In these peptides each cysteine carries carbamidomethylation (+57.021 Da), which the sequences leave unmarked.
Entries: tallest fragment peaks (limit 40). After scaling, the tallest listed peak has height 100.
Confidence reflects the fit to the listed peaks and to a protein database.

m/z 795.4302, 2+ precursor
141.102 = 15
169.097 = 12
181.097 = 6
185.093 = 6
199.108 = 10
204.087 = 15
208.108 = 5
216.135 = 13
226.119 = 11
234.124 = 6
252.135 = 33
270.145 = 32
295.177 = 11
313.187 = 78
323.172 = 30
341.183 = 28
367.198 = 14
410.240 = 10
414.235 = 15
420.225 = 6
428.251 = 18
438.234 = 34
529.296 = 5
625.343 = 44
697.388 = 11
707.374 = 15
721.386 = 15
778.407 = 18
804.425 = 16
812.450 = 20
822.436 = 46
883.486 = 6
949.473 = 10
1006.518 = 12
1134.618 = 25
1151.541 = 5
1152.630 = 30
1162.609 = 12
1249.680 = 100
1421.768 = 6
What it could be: {"APTAPPTAAPSVTPSKP": "almost certain"}
Formula: C71H116N18O23
Theoretical neutral mass: 1588.8461 Da
Mass error: -0.1 ppm
Intensity explained: 81%
Cleavages seen: 8 of 16
Species: Mus musculus
Explained peaks: y4 at 428.251; y5 at 529.296; y8 at 812.450; y9 at 883.486; y12 at 1152.630; y13 at 1249.680; y13^2 at 625.343; y15 at 1421.768; b2 at 169.097; b3 at 270.145; b4 at 341.183; b5 at 438.234; b8 at 707.374; b9 at 778.407; b13 at 1162.609; y3-18 at 313.187; y4-18 at 410.240; y7-18 at 697.388; y12-18 at 1134.618; b3-18 at 252.135; b4-18 at 323.172; b5-18 at 420.225; a2 at 141.102; internal-PT-18 at 181.097; internal-PS at 185.093; internal-PT at 199.108; internal-SK at 216.135; internal-PTAP at 367.198; internal-TPSK at 414.235

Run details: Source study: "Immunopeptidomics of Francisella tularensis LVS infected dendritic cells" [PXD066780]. Take into account that no protease digestion was applied to these peptides. Mass spectrometer: Q Exactive.